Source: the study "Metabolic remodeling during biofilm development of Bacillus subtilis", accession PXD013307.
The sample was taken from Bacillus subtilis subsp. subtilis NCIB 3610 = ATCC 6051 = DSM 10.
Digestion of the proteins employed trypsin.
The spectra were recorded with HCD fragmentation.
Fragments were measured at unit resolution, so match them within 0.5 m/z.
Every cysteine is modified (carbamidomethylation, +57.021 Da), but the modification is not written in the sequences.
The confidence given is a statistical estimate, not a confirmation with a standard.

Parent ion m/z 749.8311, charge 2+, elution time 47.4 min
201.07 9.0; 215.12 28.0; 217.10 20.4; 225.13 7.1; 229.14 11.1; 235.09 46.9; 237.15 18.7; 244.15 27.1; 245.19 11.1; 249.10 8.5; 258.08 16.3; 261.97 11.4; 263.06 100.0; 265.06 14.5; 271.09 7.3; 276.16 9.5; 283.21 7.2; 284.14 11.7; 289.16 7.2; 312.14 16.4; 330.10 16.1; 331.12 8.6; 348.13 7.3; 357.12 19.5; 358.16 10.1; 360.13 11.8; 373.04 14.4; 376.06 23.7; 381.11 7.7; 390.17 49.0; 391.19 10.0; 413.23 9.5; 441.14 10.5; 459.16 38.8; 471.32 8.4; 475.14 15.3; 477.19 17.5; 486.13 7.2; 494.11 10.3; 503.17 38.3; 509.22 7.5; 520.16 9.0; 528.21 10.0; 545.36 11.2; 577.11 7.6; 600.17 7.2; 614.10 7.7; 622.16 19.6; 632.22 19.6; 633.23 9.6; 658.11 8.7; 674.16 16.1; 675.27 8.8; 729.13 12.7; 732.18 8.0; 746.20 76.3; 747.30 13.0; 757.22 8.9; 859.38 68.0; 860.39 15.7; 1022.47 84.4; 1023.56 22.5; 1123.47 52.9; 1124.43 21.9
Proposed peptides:
* YVETGQFPWEDQ | 0.90
Mods: none
Calculated monoisotopic mass: 1497.6412 Da
Precursor error: +4.3 ppm
Cleavages seen: 4 of 11
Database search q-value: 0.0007
From protein: Bacillaene synthase dehydratase PksH (pksH, P40805)
Protein's organism: Bacillus subtilis
Observed mass: 1497.648 Da
Identified fragments:
| m/z | ion |
|---|---|
| 235.09 | a2 |
| 244.15 | y2-H2O |
| 261.97 | y2 |
| 263.06 | b2 |
| 373.04 | y3-H2O |
| 475.14 | b4-H2O |
| 577.11 | y4 |
| 674.16 | y5 |
| 675.27 | y5 isotope |